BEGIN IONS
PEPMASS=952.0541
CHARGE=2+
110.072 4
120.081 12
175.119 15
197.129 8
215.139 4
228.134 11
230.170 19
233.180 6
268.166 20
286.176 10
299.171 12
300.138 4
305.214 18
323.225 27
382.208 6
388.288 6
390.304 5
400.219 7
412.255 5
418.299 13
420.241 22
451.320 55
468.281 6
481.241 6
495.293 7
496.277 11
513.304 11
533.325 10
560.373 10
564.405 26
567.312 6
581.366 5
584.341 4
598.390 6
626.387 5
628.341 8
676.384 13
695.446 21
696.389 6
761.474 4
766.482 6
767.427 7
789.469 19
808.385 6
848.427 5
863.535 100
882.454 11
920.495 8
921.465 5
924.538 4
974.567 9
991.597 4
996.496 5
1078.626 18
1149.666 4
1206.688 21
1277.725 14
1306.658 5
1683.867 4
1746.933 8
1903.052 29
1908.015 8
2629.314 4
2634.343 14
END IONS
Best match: ITALNLAGASQPAMIK[TMTpro]
P(correct): 0.95
PTMs: a TMTpro tag on K16 | Formula: C78[13C]7H148N20[15N]2O24S | Error: +0.2 ppm | Explained intensity: 54% | Bonds covered: 13 of 15 | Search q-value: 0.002 | Species: Python bivittatus
Peak annotations: {"y(1) +K[TMTpro]": 451.320, "y(2) +I": 564.405, "y(3) +M": 695.446, "y(4) +A": 766.482, "y(5) +P": 863.535, "y(6) +Q": 991.597, "y(7) +S": 1078.626, "y(8) +A": 1149.666, "y(9) +G": 1206.688, "y(10) +A": 1277.725, "b(2) +IT": 215.139, "b(3) +A": 286.176, "b(5) +LN": 513.304, "b(6) +L": 626.387, "y(6)-NH3": 974.567, "b(2)-H2O": 197.129, "b(3)-H2O": 268.166, "b(5)-H2O": 495.293, "b(5)-NH3": 496.277, "a(6)": 598.390, "internal LN": 228.134, "internal ALN": 299.171, "internal PAM": 300.138, "internal TALN": 400.219, "internal ALNL": 412.255, "intact tag": 305.214}

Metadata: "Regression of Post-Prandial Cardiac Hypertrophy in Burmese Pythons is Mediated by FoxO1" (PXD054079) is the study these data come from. The sample comes from Python bivittatus. Experimental condition: material: heart ventricle tissue; mixed: pooled feeding timepoints (TMT multiplex). Protease used: trypsin. The instrument in this experiment was Q Exactive HF-X. Fragments with a clear isotope pattern were recalculated as singly charged ions.